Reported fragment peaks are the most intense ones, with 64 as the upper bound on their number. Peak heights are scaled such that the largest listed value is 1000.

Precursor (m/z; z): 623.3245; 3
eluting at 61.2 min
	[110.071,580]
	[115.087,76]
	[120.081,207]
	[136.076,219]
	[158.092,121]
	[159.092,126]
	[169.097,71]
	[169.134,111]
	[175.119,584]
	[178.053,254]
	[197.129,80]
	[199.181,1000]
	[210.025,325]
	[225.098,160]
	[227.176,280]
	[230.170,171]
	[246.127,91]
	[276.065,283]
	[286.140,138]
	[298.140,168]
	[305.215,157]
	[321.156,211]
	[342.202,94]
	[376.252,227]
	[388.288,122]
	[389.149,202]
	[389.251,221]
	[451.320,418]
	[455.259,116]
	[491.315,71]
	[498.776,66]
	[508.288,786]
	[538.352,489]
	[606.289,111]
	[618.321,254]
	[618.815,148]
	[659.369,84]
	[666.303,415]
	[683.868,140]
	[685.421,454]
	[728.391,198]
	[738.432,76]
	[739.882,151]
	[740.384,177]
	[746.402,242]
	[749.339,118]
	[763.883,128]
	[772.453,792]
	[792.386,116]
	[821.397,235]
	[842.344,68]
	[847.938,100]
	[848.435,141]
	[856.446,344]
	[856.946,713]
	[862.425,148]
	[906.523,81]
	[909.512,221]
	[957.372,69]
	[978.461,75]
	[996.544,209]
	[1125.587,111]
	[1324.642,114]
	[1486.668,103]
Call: LLDC(+57.02)LQESHSFSK(+304.21) [near certain]
Chemical formula: C75[13C]7H131N19[15N]2O26S; Intensity explained: 46%; Backbone bonds with an ion: 10 of 12; Source protein: Brefeldin A-inhibited guanine nucleotide-exchange protein 2 (Arfgef2, A2A5R2); Measured neutral mass: 1866.952 Da; Stretches of unproven order: L5-Q6
Ions assigned: y1 +K(+304.21) (451.320) | y2 +S (538.352) | y3 +F (685.421) | y4 +S (772.453) | y5 +H (909.512) | y5(2+) (455.259) | y6 +S (996.544) | y6(2+) (498.776) | y7 +E (1125.587) | y9(2+) +LQ (683.868) | y10(2+) +C(+57.02) (763.883) | y11(2+) +D (821.397) | b2 +LL (227.176) | b3 +D (342.202) | y8-H2O(2+) (618.321) | y8-NH3(2+) (618.815) | a2 (199.181) | internal SH (225.098) | internal DC(+57.02) (276.065) | internal LDC(+57.02) (389.149) | immonium H (110.071) | immonium F (120.081) | intact tag (305.215)

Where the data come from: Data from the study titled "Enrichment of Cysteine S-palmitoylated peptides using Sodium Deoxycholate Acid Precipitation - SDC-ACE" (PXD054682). Species listed for the study: Acyrthosiphon pisum and Mus musculus. The study introduces SDC-ACE, an enrichment method for S-palmitoylated peptides based on their co-precipitation with sodium deoxycholate under acidic conditions. It is applied to mouse brain, to six mouse tissues compared by TMTpro labelling, and to brains of diabetic db/db mice versus wild type. Sample conditions: material: tissue membrane protein fraction (pooled TMT mix of six tissues); tmt channels: kidney, heart, brain, liver, brown adipose tissue, white adipose tissue (2 replicates each), tissue mixture; extract: SDC-ACE enriched de-palmitoylated peptides; method: TMTpro labelling, high pH RP fractionation, Orbitrap Exploris 480, HCD; fraction: high pH fraction 04. Peptides were generated by digestion with trypsin. Spectra were acquired by HCD fragmentation.